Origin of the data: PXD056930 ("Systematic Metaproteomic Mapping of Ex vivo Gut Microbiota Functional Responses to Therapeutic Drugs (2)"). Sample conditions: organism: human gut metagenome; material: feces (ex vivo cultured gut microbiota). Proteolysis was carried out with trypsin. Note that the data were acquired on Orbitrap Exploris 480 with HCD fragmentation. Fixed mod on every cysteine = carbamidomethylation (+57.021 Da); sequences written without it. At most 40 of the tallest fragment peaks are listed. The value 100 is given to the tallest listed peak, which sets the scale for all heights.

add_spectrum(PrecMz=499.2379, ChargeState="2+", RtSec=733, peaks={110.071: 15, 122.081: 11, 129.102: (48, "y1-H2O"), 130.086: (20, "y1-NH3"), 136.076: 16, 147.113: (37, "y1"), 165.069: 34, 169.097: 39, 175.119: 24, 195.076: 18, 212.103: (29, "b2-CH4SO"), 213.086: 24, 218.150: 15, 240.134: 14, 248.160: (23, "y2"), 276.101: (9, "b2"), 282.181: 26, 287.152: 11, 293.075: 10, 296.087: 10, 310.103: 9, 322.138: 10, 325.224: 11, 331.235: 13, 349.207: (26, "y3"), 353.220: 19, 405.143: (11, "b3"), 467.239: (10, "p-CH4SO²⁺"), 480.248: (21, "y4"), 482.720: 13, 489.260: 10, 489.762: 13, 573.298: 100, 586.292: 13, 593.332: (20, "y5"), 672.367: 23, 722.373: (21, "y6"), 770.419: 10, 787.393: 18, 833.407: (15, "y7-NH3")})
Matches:
1) M(ox)QEIMTTK [99%]
Modifications: oxidation on M1; Matched intensity: 35%; Measured neutral mass: 996.461 Da; Order not shown by the fragments: M1-Q2